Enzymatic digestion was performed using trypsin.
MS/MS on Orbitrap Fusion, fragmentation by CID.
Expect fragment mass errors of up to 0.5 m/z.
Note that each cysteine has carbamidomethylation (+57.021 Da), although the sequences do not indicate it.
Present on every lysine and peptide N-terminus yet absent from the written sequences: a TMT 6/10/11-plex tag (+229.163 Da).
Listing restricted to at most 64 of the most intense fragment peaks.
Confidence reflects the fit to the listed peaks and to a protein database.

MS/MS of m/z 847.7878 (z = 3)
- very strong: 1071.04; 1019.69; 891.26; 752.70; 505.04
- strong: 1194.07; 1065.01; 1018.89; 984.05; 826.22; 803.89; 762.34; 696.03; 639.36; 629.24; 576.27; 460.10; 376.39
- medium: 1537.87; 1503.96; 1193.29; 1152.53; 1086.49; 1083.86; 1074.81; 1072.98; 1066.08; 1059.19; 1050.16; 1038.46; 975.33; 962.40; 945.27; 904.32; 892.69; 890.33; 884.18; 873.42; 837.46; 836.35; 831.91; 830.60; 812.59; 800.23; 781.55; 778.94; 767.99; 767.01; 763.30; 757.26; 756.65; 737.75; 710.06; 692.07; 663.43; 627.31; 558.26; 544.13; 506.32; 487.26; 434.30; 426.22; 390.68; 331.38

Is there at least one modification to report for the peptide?
No reportable modification.

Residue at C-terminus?
K (lysine).

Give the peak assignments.
y1 +K at 376.39, y2 +E at 505.04, y3 +A at 576.27, y4 +W at 762.34, y5 +E at 891.26, y6 +F at 1038.46, b3 +QVT at 558.26, b4 +A at 629.24, b9^2 at 639.36, b10^2 +L at 696.03, b11^2 +L at 752.70, b12^2 +F at 826.22, b13^2 +E at 890.33, b15^2 +WA at 1018.89, y2-H2O at 487.26, y5-H2O at 873.42, b6-H2O at 836.35, y4 iso1 at 763.30

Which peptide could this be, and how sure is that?
QVTAPQYMELLFEWAEK (very strong, 99%)

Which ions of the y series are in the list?
y1, y2, y3, y4, y5 and y6.